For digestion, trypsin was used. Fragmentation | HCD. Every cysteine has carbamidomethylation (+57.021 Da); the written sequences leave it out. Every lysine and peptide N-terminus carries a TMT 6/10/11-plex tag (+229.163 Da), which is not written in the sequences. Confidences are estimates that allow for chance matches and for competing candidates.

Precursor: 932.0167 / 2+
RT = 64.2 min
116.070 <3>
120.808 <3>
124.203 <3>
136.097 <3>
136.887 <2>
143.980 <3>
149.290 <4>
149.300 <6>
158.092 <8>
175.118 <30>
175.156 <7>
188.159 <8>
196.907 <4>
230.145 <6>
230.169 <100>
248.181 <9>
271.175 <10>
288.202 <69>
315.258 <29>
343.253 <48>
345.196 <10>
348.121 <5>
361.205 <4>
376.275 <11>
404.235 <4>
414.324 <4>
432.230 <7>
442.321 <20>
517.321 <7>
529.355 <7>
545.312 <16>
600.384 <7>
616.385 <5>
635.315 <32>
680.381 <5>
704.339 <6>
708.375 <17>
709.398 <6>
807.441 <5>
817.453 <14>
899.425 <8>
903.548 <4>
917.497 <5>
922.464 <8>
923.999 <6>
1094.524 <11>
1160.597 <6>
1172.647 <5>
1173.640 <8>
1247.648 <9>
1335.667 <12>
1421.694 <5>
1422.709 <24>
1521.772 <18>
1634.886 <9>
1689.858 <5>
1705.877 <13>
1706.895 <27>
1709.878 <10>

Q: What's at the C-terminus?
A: Arginine, written R.

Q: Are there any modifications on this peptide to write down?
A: Nope.

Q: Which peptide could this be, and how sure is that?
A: LVSSSGGLQNAQFGIR
P(correct): 99%

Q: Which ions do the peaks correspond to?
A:
  158.092 y1-NH3
  175.118 y1
  230.169 tag ion
  271.175 y2-NH3
  288.202 y2
  315.258 a1
  343.253 b1
  414.324 a2
  442.321 b2
  529.355 b3
  616.385 b4
  817.453 b7
  1160.597 y11
  1172.647 b10
  1247.648 y12
  1421.694 y14

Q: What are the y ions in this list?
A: y1, y2, y11, y12 and y14.

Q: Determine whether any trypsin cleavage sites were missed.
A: None were missed.

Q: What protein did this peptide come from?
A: N-acetylglucosamine-1-phosphodiester alpha-N-acetylglucosaminidase (Nagpa, Q8BJ48, Mus musculus), residues 159 to 174.

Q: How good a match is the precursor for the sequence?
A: Error in ppm: -1.3 (calculated m/z 932.0179).